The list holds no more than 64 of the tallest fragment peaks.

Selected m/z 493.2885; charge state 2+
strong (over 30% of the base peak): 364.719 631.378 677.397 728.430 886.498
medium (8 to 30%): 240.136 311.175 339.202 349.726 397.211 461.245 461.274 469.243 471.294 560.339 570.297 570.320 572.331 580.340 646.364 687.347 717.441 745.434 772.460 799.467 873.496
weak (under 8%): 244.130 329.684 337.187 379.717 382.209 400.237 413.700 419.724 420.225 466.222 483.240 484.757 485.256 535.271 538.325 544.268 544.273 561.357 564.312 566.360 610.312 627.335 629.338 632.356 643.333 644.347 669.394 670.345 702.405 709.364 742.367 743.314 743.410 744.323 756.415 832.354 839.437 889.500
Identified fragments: y4 (461.274), y5 +V (560.339), y6 +A (631.378), y7 +P (728.430), y7^2 (364.719), y8 +A (799.467), y8^2 (400.237), y9 +S (886.498), b3-H2O (240.136), b4-H2O (337.187), internal-APAV (339.202), internal-PAVN (382.209), internal-PAVNS (469.243)
Suggested sequence: VSAPAVNSLK (high)
Mods: none
Chemical formula: C43H76N12O14
Precursor mass error: +2.1 ppm
Matched intensity: 43%
Backbone bonds with an ion: 6 of 9
Measured neutral mass: 984.562 Da

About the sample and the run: Taxonomy: Phocaeicola dorei CL02T00C15. Sample details: strain: CL02T00C15; medium: SAB+ broth. Proteolysis was carried out with trypsin. Mass spectrometer: timsTOF Pro.